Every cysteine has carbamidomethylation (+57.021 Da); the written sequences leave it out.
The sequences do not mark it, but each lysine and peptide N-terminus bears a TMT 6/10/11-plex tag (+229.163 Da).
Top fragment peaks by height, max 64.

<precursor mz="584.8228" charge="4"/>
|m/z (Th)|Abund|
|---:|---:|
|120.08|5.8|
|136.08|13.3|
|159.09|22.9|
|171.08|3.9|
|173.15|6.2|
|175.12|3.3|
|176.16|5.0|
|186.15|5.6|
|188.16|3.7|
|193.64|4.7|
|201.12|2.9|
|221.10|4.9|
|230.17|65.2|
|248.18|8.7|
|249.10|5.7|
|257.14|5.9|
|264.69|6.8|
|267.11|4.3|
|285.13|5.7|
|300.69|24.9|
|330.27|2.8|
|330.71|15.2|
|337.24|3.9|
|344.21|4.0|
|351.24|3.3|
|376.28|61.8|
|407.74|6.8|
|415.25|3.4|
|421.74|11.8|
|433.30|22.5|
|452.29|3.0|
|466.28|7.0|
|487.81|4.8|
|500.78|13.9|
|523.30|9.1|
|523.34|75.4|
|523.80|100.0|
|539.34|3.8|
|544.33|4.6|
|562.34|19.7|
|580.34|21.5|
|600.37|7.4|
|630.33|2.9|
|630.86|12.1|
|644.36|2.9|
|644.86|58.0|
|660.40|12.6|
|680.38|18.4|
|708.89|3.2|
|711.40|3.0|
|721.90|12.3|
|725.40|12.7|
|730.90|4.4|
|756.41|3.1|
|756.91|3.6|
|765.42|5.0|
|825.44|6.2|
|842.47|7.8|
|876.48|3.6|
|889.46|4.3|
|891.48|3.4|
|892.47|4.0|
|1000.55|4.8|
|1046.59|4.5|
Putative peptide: NKTEDLEATSEHFK
Est. probability: 99%
Elemental formula: C94[13C]12H169N22[15N]3O33
Calculated monoisotopic mass: 2335.2628 Da
Precursor mass error: -0.3 ppm
Taxon: Mus musculus
Measured neutral mass: 2335.262 Da
Matched peaks: 523.80 = b5(2+), 523.34 = y2, 230.17 = cleaved tag, 376.28 = y1, 644.86 = b7(2+), 580.34 = b6(2+), 680.38 = b8(2+), 330.71 = y3(2+), 660.40 = y3, 721.90 = b9-18(2+), 466.28 = b4(2+), 257.14 = HF-28 internal, 120.08 = imm F, 285.13 = HF internal, 249.10 = EH-18 internal, 765.42 = b10-18(2+), 1046.59 = b5, 730.90 = b9(2+), 267.11 = EH internal, 344.21 = b1, 876.48 = y5, 351.24 = b2(2+)

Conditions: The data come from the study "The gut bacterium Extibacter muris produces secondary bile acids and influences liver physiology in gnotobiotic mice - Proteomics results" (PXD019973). The sample originates from Mus musculus. Proteolysis: trypsin. The mass spectrometer was Q Exactive HF.